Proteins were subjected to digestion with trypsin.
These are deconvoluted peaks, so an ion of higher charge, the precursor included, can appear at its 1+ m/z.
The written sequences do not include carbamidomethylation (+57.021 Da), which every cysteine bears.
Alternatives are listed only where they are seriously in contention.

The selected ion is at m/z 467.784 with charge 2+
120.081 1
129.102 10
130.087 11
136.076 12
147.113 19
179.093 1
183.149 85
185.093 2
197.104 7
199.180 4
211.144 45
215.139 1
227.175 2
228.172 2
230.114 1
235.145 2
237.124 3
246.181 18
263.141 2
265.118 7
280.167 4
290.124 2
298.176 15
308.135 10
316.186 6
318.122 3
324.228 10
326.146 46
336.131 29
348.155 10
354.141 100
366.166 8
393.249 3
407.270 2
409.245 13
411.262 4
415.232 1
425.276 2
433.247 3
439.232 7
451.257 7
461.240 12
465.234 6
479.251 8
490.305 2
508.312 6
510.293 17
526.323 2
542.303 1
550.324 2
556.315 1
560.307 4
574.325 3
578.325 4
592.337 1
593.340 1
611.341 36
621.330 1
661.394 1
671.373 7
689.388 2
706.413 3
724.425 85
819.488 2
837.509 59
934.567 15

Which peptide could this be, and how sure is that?
PLLTTYVK - very high, 99%

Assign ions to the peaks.
y1: 147.113
y2: 246.181
y3: 409.245
y4: 510.293
y5: 611.341
y6: 724.425
y7: 837.509
b2: 211.144
b3: 324.228
b4: 425.276
b5: 526.323
b6: 689.388
y1-H2O: 129.102
y1-NH3: 130.087
y2-H2O: 228.172
y6-H2O: 706.413
b4-H2O: 407.270
b5-H2O: 508.312
b6-H2O: 671.373
a2: 183.149
a6: 661.394
precursor: 934.567
int LL-CO: 199.180
int LT: 215.139
int LL: 227.175
int YV-CO: 235.145
int TY-CO: 237.124
int YV: 263.141
int TY: 265.118
int LTT-H2O: 298.176
int LTT: 316.186
int TTY-H2O: 348.155
int TTY: 366.166
int TTYV: 465.234
int LTTY: 479.251
imm Y: 136.076

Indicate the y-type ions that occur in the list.
y1, y2, y3, y4, y5, y6 and y7.